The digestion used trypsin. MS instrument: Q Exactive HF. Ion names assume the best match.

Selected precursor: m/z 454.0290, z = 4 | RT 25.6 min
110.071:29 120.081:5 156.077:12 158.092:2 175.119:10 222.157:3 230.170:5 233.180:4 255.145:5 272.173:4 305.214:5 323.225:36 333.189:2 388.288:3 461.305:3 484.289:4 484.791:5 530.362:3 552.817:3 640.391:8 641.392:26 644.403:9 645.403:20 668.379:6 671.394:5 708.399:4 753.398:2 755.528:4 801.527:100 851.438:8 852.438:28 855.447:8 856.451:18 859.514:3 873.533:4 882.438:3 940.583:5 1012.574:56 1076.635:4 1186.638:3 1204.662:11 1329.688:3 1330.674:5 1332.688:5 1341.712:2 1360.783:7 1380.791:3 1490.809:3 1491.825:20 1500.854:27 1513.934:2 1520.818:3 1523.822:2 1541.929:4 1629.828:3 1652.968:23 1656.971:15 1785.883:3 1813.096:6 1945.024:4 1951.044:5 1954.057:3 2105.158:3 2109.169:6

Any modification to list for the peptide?
Yes, the peptide bears a TMTpro tag on the N-terminus, carbamidomethylation on C1, a TMTpro tag on K2 and a TMTpro tag on K5.

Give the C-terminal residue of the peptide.
That is arginine (R).

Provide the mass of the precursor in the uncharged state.
1812.087 Da, obtained as 4 × (m/z − 1.00728).

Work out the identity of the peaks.
y1 = 175.119, y2 = 272.173, y4 = 801.527, b3 = 1012.574, b5 = 1541.929, y1-NH3 = 158.092, y2-NH3 = 255.145, a5 = 1513.934, precursor = 1813.096, intact tag = 305.214

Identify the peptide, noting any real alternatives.
* [TMTpro]-C[Carbamidomethyl]K[TMTpro]DPK[TMTpro]PR [0.85]

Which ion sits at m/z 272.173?
Ion y2 is the peak at m/z 272.173: the last 2 residues (PR), charge 1+.

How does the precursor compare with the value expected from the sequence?
The calculated value is m/z 454.0288, and the resulting error is +0.4 ppm.

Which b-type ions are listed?
b3 and b5.

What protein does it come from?
Myocardin related transcription factor B (Mrtfb, A0A8I6GJE3), residues 325 to 331.